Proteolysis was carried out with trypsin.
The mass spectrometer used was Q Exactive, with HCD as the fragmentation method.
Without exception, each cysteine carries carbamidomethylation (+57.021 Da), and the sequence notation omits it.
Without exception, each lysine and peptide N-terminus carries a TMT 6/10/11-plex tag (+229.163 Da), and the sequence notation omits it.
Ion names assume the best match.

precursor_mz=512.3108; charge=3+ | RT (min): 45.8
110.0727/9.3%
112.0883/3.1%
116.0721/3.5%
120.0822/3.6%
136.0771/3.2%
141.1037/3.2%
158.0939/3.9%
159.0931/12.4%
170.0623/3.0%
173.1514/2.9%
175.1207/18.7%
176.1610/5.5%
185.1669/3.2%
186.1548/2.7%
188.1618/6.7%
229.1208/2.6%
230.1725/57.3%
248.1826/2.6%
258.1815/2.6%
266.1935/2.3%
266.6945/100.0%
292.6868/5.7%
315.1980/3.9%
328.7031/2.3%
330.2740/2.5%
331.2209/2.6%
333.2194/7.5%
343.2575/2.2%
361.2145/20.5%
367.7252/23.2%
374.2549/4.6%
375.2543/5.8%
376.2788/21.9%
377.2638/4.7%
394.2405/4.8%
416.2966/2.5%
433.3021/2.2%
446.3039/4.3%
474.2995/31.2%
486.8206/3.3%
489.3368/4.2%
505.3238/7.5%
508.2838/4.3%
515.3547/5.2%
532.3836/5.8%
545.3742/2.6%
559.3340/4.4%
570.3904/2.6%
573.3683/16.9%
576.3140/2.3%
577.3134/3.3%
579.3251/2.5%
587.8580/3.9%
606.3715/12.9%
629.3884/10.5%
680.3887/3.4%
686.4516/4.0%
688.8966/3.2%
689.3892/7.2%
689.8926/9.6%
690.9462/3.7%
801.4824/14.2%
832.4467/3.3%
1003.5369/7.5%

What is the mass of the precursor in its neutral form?
The neutral mass is 1533.911 Da, from (m/z − 1.00728) × 3.

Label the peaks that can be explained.
112.09 imm. R-NH3, 158.09 y1-NH3, 175.12 y1, 229.12 LD internal, 230.17 whole tag, 258.18 y2-NH3++, 266.69 y2++, 333.22 a1, 361.21 b1, 367.73 y4++, 446.30 a2, 474.30 b2, 515.35 y2-NH3, 532.38 y2, 545.37 a3, 573.37 b3, 587.86 y8++, 686.45 b4, 801.48 b5, 832.45 y5-NH3, 1003.54 b7

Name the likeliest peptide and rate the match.
MLVLDSDKR, 0.99

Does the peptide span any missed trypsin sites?
It contains 1, located after K8.

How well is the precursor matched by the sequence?
That is an error of +9.8 ppm, since the calculated m/z is 512.3058.

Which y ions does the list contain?
y1, y2, y4 and y8.